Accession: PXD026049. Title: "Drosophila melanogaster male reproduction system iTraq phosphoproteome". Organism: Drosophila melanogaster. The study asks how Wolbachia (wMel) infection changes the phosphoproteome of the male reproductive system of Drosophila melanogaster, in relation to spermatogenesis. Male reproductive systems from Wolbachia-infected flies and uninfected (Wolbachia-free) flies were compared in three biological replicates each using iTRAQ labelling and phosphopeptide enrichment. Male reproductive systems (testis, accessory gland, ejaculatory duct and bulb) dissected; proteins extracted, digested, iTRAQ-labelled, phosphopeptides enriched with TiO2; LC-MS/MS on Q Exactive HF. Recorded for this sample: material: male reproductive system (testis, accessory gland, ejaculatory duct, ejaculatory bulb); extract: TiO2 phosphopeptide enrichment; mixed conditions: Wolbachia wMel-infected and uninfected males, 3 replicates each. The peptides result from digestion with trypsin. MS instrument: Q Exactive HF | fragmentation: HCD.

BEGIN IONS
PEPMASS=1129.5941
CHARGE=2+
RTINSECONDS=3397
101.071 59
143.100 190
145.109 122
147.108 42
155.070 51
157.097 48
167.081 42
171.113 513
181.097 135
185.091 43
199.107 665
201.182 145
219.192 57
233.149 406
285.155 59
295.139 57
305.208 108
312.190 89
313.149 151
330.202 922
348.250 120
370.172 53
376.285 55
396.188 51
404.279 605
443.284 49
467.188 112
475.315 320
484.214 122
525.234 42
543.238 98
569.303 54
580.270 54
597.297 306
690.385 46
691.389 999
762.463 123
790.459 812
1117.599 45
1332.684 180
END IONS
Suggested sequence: [+304.2054]-VATDVPTETNPSQGNLPTL (confidence 99%)
Molecular formula: C90[13C]7H160N25[15N]O35 | Calculated monoisotopic mass: 2257.1745 Da | Error: -0.4 ppm | Cleavages seen: 9 of 18 | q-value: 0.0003 | From protein: Accessory gland-specific peptide 26Aa (Acp26Aa, P10333) | Species: Drosophila melanogaster | Precursor neutral mass: 2257.174 Da | Stretches of unproven order: T3-D4, P6-E8, T9-N10, P11-N15, T18-L19
Ion assignments: 101.07 is immonium Q | 157.10 is PS-CO internal | 167.08 is PS-H2O internal | 171.11 is PT-CO internal | 181.10 is PT-H2O internal | 185.09 is PS internal | 199.11 is PT internal | 233.15 is y2 | 285.16 is GNL internal | 295.14 is TNP-H2O internal | 312.19 is y3-H2O | 313.15 is TNP internal | 330.20 is y3 | 370.17 is PSQG internal | 376.29 is a1 | 404.28 is b1 | 443.28 is y4 | 475.32 is b2 | 484.21 is PSQGN internal | 543.24 is PTETN internal | 597.30 is PSQGNL internal | 691.39 is b4 | 762.46 is a5 | 790.46 is b5 | 1117.60 is b8 | 1332.68 is b10